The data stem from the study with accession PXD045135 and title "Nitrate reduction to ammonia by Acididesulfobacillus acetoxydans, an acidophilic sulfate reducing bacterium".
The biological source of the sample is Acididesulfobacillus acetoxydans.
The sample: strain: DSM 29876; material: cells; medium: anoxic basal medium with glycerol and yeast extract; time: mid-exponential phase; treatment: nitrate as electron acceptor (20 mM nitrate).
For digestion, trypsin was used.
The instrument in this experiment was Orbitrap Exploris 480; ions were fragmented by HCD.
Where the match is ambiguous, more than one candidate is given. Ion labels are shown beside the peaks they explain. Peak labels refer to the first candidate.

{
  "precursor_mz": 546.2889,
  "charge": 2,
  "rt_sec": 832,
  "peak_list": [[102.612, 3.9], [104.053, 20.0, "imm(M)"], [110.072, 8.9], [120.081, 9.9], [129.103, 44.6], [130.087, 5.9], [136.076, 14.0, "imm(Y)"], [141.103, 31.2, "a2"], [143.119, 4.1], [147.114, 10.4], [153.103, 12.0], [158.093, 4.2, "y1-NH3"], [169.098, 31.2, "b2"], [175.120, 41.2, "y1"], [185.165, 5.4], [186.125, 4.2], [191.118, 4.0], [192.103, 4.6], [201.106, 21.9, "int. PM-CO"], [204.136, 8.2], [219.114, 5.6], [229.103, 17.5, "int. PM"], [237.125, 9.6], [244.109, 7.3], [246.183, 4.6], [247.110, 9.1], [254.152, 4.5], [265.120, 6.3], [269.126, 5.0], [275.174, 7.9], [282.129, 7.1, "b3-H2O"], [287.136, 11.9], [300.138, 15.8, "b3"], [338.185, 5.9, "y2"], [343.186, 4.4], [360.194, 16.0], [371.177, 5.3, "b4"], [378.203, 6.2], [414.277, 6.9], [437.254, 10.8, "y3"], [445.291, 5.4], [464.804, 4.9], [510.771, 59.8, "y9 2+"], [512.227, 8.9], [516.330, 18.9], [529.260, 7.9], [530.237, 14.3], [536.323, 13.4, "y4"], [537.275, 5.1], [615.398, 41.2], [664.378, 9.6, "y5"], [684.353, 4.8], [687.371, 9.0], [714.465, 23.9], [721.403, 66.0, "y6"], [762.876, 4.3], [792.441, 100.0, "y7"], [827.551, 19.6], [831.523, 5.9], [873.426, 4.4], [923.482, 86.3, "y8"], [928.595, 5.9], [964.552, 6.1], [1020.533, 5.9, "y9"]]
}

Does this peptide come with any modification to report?
Modifications to report: none.

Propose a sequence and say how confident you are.
APMAGQVVYR (near certain, 99%)

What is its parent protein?
Phosphatidylserine decarboxylase proenzyme (psd, A0A8S0XWQ0), residues 101 to 110.

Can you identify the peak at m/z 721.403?
Peak at m/z 721.403, assigned y6: the last 6 residues (GQVVYR), charge 1+.

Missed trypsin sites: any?
Zero missed sites.

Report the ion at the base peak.
m/z 792.441 is due to y7, that is, the last 7 residues (AGQVVYR), charge 1+.